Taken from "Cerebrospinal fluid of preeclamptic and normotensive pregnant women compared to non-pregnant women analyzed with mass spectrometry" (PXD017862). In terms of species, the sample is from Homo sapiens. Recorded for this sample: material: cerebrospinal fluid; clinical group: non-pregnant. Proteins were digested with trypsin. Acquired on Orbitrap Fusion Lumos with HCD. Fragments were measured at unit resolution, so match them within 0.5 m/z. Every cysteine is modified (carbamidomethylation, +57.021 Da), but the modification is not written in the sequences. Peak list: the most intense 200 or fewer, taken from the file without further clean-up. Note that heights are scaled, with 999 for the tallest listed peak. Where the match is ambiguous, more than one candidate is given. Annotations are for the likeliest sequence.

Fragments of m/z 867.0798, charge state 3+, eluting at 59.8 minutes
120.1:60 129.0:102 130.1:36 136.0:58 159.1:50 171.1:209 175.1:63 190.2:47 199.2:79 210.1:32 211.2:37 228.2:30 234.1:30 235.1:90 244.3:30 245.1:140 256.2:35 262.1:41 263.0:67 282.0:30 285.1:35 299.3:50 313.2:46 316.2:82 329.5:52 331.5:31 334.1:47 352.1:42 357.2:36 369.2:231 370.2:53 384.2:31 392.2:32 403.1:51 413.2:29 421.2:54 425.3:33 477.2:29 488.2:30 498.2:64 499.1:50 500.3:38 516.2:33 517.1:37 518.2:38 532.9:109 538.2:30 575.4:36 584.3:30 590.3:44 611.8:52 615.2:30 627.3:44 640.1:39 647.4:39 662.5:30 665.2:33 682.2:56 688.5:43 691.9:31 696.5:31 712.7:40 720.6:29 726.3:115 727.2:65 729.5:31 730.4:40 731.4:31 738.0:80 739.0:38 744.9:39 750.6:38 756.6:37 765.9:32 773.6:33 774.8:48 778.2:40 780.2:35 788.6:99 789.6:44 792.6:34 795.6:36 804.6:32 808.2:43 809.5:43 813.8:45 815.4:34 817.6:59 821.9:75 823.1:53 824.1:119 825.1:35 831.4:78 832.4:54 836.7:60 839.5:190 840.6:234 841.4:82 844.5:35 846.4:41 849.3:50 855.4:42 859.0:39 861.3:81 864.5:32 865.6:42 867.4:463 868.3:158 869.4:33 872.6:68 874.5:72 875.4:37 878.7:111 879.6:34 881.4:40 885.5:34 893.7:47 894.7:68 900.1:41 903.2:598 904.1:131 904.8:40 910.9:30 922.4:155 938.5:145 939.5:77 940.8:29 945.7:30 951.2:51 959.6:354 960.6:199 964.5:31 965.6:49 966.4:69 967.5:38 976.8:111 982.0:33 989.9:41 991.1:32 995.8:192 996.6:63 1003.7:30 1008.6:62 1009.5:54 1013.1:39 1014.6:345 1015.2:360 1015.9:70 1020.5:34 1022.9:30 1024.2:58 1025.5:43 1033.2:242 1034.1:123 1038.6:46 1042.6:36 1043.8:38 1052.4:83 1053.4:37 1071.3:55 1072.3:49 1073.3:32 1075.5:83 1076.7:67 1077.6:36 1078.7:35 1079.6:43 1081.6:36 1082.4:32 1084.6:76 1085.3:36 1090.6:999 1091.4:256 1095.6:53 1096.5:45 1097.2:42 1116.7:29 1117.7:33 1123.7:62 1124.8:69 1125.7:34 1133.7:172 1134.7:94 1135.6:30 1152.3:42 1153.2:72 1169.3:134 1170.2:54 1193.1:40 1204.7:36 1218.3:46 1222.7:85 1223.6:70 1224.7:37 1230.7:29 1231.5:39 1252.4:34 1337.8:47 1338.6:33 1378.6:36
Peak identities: none
Peptide call: unknown
Neutral mass: 2598.218 Da